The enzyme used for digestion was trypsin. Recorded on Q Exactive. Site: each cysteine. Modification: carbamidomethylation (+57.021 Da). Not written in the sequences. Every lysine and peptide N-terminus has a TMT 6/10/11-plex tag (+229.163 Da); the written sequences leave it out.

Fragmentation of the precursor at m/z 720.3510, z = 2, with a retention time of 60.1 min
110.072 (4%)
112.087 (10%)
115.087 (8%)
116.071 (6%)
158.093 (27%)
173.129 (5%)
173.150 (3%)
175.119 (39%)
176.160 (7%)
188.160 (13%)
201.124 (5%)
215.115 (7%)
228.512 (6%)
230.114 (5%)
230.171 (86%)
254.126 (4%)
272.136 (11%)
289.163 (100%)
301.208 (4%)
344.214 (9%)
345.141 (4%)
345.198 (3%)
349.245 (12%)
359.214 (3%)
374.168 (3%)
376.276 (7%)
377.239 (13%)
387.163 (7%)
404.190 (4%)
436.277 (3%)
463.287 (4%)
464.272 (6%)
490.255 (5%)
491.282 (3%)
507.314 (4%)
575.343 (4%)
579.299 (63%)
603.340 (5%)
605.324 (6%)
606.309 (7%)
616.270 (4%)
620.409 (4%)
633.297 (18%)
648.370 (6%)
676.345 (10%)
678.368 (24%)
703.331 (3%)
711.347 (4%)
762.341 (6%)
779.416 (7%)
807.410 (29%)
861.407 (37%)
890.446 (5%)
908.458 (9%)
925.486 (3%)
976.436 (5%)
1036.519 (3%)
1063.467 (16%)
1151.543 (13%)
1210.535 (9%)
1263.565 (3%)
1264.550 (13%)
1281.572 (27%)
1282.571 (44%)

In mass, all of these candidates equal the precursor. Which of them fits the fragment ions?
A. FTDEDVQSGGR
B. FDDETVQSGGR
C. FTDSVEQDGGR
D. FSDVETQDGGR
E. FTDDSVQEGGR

Candidate D. Count of matched b and y ions: 5 for A, 5 for B, 9 for C, 16 for D and 5 for E.

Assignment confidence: 99%
Marked peaks: 289.163: y3, 230.171: cleaved tag, 579.299: b3, 175.119: y1, 861.407: y8, 807.410: b5, 158.093: y1-NH3, 678.368: b4, 633.297: y6, 1063.467: y10, 377.239: b1, 1151.543: b8, 349.245: a1, 272.136: y3-NH3, 112.087: imm R-NH3, 908.458: b6, 387.163: y4-NH3, 779.416: a5, 215.115: y2-NH3, 464.272: b2, 762.341: y7, 976.436: y9, 230.114: TQ internal, 890.446: b6-H2O, 404.190: y4, 345.141: TQD internal, 616.270: y6-NH3, 711.347: prec-H2O²⁺, 1036.519: b7, 436.277: a2